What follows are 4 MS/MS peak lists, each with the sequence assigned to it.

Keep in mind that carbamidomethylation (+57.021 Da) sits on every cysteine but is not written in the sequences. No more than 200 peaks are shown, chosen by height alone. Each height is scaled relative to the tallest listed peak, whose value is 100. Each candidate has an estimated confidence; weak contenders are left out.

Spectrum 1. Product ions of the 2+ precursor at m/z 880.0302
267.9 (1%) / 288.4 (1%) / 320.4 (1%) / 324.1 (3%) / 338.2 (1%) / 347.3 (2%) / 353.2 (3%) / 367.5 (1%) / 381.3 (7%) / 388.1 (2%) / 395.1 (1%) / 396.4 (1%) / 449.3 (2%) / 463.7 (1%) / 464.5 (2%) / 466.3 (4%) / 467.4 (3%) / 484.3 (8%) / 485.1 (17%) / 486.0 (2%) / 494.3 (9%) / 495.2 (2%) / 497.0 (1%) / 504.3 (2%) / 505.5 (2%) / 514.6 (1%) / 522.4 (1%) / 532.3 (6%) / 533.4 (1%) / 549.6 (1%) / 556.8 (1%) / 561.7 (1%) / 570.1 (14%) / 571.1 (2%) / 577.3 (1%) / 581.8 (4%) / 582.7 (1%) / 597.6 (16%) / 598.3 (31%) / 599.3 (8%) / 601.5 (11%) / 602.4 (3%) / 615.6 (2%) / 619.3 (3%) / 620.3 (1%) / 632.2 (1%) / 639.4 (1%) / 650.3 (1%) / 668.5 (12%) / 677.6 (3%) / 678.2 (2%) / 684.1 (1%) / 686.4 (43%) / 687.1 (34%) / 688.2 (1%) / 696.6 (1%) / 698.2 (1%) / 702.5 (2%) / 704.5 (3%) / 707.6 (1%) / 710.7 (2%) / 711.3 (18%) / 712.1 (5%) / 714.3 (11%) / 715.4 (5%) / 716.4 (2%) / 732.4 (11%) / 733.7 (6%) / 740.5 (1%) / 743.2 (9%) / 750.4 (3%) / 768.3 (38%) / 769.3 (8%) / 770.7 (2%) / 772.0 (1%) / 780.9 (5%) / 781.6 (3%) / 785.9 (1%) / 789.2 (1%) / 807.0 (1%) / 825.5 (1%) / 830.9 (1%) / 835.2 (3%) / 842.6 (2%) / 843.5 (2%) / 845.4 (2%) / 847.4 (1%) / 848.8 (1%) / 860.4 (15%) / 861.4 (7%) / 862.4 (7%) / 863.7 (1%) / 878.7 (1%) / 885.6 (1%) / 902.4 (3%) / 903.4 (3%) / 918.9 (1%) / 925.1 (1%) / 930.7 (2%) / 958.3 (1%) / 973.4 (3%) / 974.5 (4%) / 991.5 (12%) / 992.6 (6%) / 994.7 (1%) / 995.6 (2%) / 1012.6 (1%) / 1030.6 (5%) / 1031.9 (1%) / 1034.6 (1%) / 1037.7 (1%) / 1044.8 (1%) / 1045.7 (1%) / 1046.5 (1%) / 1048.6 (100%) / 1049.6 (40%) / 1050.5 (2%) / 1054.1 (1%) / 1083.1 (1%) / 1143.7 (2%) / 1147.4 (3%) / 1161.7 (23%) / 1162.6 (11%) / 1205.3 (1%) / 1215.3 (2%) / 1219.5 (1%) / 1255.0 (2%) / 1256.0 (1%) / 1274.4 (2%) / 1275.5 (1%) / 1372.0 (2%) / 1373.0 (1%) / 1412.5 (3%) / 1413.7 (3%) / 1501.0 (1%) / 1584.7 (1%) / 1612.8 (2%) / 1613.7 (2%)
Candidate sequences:
- [-17.0265]-QYLPLLGLPIALHSLK - 0.99
Mods: cyclisation to pyroglutamate on the N-terminus
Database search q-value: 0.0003
Protein: 2-C-methyl-D-erythritol 4-phosphate cytidylyltransferase, chloroplastic (ISPD, Q5N8G1)
Marked peaks:
ion	m/z
y3 +SLK	347.3
y4 +H	484.3
y6 +AL	668.5
y7 +I	781.6
y9 +LP	991.5
y10 +G	1048.6
y11 +L	1161.7
y13^2+ +PL	686.4
y14^2+ +L	743.2
b4	485.1
b5 +L	598.3
b6 +L	711.3
b7 +G	768.3
b15	1612.8
y4-H2O	466.3
y8-H2O	860.4
y9-NH3	974.5
y10-H2O	1030.6
y11-H2O	1143.7
b7-H2O	750.4
a5	570.1
b4 iso1	486.0
b5 iso1	599.3
b6 iso1	712.1
b7 iso1	769.3
y9 iso1	992.6
y10 iso1	1049.6
b15 iso1	1613.7

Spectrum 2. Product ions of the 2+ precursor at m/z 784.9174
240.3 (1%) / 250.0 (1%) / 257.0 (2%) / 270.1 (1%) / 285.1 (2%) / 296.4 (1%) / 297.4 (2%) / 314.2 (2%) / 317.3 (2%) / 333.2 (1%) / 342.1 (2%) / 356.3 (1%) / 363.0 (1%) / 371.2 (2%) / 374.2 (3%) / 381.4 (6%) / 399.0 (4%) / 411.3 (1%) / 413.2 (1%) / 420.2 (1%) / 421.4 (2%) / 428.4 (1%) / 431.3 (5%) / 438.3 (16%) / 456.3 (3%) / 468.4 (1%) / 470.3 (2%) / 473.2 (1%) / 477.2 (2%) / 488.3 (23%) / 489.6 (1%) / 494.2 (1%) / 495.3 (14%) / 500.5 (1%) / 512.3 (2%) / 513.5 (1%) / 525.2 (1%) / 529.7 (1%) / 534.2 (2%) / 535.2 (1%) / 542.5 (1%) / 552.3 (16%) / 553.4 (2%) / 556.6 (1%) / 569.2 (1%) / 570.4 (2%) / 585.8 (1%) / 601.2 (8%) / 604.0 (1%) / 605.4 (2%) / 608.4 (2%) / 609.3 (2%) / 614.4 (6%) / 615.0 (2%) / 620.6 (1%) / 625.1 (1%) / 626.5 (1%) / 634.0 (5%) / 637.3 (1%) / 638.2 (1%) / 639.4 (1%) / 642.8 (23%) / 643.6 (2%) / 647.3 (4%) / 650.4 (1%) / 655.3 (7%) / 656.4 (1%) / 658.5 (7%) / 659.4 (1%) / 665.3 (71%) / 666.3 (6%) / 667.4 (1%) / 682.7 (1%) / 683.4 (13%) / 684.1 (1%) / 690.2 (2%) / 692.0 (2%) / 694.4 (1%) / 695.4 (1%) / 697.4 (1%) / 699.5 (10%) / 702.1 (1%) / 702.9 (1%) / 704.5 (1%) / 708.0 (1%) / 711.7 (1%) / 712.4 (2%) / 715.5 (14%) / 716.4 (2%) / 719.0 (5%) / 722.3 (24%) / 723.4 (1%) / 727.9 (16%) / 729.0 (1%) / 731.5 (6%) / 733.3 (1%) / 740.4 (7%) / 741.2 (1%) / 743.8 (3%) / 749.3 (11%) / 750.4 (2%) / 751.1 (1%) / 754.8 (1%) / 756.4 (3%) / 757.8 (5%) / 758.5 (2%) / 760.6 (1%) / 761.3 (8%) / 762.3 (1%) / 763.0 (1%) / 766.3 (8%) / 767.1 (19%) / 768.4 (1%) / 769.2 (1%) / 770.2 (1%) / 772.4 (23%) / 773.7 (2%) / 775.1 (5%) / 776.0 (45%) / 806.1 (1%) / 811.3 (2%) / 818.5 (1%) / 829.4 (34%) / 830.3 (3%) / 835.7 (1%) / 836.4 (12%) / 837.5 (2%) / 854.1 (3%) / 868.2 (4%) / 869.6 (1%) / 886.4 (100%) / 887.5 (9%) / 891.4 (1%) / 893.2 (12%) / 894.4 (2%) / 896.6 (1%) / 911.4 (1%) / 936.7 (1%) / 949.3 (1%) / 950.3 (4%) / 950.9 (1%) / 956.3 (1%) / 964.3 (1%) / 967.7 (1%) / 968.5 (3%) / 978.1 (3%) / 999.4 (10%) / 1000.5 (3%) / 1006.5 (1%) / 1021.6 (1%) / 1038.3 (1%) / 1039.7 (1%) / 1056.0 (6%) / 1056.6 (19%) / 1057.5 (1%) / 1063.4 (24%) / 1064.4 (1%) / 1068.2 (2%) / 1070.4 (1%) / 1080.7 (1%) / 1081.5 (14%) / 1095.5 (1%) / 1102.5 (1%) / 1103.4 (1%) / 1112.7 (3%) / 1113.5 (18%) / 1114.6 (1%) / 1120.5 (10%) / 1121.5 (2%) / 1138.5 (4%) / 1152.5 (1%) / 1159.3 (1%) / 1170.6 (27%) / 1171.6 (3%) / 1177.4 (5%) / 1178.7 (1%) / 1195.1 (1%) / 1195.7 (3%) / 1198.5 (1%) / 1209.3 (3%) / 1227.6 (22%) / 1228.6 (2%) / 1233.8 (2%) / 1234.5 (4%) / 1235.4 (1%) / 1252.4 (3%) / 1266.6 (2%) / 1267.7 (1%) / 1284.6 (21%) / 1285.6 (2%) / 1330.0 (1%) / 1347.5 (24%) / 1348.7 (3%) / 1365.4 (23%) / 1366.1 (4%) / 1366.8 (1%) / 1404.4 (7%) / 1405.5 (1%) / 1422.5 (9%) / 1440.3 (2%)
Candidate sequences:
- GGGLGGGGGLGGGGGLGGGIGK - 0.99
Mods: none
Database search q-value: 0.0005
Protein: Glycin-rich protein (Os07g0440100, A0A0P0X5R8)
Marked peaks:
ion	m/z
y4	374.2
y5 +G	431.3
y6 +G	488.3
y7 +L	601.2
y8 +G	658.5
y9 +G	715.5
y10 +G	772.4
y11 +G	829.4
y12 +G	886.4
y13 +L	999.4
y14 +G	1056.6
y15 +G	1113.5
y16 +G	1170.6
y17 +G	1227.6
y17^2+	614.4
y18 +G	1284.6
y18^2+	642.8
y19^2+ +L	699.5
y20^2+ +G	727.9
y21^2+ +G	756.4
b5	342.1
b7 +GG	456.3
b10 +GGL	683.4
b11 +G	740.4
b15	968.5
b16 +L	1081.5
b17 +G	1138.5
b18 +G	1195.7
b19 +G	1252.4
b21 +IG	1422.5
y18-H2O	1266.6
b7-H2O	438.3
b8-H2O	495.3
b9-H2O	552.3
b10-H2O	665.3
b11-H2O	722.3
b13-H2O	836.4
b14-H2O	893.2
b15-H2O	950.3
b16-H2O	1063.4
b17-H2O	1120.5
b18-H2O	1177.4
b19-H2O	1234.5
b20-H2O	1347.5
a4	257.0
a5	314.2
a6	371.2
a10	655.3
precursor-H2O^2+	776.0
b9-H2O iso1	553.4
y8 iso1	659.4
b10-H2O iso1	666.3
y9 iso1	716.4
b11-H2O iso1	723.4
b11 iso1	741.2
y11 iso1	830.3
b13-H2O iso1	837.5
y12 iso1	887.5
y13 iso1	1000.5
y14 iso1	1057.5
b16-H2O iso1	1064.4
y15 iso1	1114.6
b17-H2O iso1	1121.5
y16 iso1	1171.6
y17 iso1	1228.6
b19-H2O iso1	1235.4
y18-H2O iso1	1267.7
y18 iso1	1285.6
b20-H2O iso1	1348.7

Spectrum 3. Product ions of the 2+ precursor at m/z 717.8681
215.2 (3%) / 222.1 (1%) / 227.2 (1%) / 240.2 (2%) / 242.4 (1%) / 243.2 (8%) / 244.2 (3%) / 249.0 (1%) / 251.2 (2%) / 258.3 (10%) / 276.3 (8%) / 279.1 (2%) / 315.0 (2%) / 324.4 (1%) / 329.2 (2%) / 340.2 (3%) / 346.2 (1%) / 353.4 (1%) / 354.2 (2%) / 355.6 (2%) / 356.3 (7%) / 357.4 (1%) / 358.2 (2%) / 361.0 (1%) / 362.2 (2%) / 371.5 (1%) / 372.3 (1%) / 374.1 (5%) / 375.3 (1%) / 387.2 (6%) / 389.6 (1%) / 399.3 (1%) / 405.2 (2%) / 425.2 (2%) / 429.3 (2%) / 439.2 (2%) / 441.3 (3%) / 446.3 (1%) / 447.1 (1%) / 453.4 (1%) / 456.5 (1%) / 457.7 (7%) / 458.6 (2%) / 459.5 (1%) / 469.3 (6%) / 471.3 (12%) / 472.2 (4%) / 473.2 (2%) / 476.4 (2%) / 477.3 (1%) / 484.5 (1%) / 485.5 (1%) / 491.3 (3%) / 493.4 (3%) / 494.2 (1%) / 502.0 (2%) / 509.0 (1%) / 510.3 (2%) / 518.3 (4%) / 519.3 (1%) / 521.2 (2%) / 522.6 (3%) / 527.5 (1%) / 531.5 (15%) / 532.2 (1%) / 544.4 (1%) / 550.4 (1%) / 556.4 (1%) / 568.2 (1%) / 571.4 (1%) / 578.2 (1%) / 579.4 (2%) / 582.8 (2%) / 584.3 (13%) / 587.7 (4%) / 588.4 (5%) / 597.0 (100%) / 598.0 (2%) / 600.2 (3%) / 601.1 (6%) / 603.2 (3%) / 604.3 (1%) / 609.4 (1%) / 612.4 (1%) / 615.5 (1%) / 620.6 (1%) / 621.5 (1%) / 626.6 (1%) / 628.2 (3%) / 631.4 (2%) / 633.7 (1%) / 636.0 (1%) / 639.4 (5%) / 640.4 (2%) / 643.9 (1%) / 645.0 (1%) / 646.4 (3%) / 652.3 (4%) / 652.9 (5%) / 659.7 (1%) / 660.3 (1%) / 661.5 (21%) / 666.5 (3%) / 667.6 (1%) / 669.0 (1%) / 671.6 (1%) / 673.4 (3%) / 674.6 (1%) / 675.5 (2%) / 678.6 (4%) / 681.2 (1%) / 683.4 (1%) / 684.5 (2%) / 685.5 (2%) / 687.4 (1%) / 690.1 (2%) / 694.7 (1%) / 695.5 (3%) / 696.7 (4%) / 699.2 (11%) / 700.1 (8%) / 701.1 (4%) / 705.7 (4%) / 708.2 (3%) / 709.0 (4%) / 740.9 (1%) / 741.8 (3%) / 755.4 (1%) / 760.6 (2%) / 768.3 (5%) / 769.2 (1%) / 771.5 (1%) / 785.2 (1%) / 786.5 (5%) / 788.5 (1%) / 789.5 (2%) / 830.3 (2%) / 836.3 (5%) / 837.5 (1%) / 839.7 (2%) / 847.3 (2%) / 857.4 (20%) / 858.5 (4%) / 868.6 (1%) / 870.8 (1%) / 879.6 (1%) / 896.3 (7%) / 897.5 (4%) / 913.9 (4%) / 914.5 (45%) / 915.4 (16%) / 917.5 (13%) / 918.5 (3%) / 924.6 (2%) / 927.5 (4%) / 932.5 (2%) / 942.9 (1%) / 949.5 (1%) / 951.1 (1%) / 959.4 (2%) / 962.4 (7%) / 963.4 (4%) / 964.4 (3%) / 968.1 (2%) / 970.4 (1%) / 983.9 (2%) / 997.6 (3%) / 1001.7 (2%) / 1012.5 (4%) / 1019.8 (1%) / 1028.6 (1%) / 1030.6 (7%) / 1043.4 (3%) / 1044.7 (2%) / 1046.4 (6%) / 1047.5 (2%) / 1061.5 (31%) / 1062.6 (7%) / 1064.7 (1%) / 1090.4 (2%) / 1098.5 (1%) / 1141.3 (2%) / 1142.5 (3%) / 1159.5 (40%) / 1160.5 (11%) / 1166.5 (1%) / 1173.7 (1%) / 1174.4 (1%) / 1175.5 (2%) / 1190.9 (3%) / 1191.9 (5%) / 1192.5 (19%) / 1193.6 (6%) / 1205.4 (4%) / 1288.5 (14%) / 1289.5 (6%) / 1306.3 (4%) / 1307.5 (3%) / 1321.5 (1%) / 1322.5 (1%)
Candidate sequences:
- IEMFGPNKLEEK - 0.99
Mods: none
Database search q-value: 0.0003
Marked peaks:
ion	m/z
y2 +EK	276.3
y4 +LE	518.3
y5 +K	646.4
y7 +PN	857.4
y8 +G	914.5
y9 +F	1061.5
y9^2+	531.5
y10 +M	1192.5
y10^2+	597.0
y11^2+ +E	661.5
b2 +IE	243.2
b3 +M	374.1
b4 +F	521.2
b8	917.5
b9 +L	1030.6
b10 +E	1159.5
b11 +E	1288.5
y2-H2O	258.3
y3-H2O	387.2
b9-H2O	1012.5
b10-NH3	1142.5
a2	215.2
b3 iso1	375.3
y4 iso1	519.3
y7 iso1	858.5
y8 iso1	915.4
b8 iso1	918.5
y9 iso1	1062.6
b10 iso1	1160.5
y10 iso1	1193.6
b11 iso1	1289.5

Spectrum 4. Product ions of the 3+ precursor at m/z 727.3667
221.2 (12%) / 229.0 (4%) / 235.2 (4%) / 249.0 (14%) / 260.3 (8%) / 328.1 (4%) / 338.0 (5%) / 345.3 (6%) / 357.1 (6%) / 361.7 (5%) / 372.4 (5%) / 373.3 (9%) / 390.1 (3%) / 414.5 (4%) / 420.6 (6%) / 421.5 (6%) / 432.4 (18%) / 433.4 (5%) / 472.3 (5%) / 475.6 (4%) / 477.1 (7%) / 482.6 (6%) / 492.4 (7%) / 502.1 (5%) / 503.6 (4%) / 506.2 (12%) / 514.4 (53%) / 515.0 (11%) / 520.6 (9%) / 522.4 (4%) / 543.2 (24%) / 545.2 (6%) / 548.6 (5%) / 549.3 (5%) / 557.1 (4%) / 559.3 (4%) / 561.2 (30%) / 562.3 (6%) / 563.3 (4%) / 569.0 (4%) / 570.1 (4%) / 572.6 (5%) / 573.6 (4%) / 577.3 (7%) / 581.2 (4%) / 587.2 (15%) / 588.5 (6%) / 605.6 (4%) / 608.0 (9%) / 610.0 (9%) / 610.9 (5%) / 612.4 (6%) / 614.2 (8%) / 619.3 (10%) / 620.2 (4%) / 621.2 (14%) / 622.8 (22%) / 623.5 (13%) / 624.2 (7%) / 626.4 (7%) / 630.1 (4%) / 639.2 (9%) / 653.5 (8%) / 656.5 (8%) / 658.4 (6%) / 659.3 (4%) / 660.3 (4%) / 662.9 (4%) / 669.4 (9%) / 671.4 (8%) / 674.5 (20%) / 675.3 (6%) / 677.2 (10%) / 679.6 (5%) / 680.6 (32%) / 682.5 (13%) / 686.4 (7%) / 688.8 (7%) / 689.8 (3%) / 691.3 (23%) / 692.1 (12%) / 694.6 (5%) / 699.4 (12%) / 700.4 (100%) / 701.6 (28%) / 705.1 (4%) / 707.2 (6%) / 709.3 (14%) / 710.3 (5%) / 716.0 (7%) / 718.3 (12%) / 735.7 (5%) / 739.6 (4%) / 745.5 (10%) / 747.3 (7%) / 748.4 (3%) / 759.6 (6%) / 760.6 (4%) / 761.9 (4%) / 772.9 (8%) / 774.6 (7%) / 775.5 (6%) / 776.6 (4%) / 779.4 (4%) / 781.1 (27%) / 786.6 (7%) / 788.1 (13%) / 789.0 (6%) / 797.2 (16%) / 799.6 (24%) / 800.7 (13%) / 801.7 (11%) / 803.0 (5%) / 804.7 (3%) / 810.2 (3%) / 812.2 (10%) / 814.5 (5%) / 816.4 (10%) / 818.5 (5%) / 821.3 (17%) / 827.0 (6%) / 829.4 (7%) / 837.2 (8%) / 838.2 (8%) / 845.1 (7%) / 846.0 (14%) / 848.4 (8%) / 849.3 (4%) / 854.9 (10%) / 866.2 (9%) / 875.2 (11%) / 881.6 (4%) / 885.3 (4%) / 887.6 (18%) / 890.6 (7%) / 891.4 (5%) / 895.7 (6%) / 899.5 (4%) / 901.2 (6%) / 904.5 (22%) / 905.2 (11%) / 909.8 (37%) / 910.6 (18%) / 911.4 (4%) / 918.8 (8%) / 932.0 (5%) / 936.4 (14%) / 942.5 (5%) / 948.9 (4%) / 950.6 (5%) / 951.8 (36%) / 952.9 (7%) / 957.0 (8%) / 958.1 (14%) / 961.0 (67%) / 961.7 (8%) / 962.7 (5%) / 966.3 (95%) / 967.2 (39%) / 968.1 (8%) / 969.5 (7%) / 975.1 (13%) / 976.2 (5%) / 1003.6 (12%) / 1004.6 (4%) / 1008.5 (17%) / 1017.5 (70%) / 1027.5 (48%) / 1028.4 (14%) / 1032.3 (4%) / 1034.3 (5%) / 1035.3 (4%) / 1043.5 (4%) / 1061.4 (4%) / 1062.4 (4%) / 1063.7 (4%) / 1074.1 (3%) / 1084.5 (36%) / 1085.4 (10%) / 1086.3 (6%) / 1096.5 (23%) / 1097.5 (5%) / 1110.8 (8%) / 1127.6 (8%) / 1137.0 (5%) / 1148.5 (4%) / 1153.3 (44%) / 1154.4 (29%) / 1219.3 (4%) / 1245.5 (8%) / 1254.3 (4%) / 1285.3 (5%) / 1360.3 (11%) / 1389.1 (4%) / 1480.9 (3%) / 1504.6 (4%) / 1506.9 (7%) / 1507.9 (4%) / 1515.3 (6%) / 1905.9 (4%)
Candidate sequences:
- DYKVDLSDCGPMVLDVLLK - 0.99
Mods: only the fixed ones
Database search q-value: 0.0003
Marked peaks:
ion	m/z
y2 +LK	260.3
y3 +L	373.3
y4 +V	472.3
y5 +D	587.2
y6 +L	700.4
y7 +V	799.6
y9 +PM	1027.5
y9^2+	514.4
y10 +G	1084.5
y10^2+	543.2
y11^2+ +C	622.8
y12^2+ +D	680.6
y16^2+	887.6
y17^2+ +K	951.8
b4	506.2
b5 +D	621.2
b7 +LS	821.3
b8 +D	936.4
b9 +C	1096.5
b10 +G	1153.3
b12^2+ +PM	691.3
b14^2+ +VL	797.2
b15^2+ +D	854.9
b16^2+ +V	904.5
b17^2+ +L	961.0
b18^2+ +L	1017.5
b15-H2O^2+	846.0
b18-H2O^2+	1008.5
b12-H2O^2+ or y6-H2O	682.5
y6 iso1	701.6
y7 iso1	800.7
y9 iso1	1028.4
y10 iso1	1085.4
b9 iso1	1097.5
b10 iso1	1154.4

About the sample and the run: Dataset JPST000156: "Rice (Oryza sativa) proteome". The sample was sourced from Oryza sativa. The protease here was trypsin. Source instrument: LTQ Orbitrap. Fragments were measured at unit resolution, so match them within 0.5 m/z.